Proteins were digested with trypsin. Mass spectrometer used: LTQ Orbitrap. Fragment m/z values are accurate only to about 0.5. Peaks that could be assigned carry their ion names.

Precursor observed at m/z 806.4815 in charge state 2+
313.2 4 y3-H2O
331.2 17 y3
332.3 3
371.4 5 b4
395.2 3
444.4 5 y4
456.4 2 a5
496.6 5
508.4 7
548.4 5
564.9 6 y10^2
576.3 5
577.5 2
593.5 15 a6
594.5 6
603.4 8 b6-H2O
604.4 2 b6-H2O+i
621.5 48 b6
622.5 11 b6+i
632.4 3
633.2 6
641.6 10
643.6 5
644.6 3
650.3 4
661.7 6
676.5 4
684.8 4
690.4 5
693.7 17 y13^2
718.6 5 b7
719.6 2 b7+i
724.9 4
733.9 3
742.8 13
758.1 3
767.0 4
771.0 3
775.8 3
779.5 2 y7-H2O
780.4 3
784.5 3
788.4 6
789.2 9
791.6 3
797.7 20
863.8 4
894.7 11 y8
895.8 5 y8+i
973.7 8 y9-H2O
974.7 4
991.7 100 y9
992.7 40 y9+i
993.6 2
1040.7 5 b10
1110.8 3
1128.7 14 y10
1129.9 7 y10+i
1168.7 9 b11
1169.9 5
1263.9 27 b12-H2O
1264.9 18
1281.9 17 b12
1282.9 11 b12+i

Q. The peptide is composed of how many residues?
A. 15 residues in total.

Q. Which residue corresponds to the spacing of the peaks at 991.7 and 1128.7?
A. Observed difference: 137.0. Matching residue: histidine (H). Residue mass: 137.1.

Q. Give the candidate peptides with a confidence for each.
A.
#1 LISGIHPPPQKLPSK (almost certain, 99%)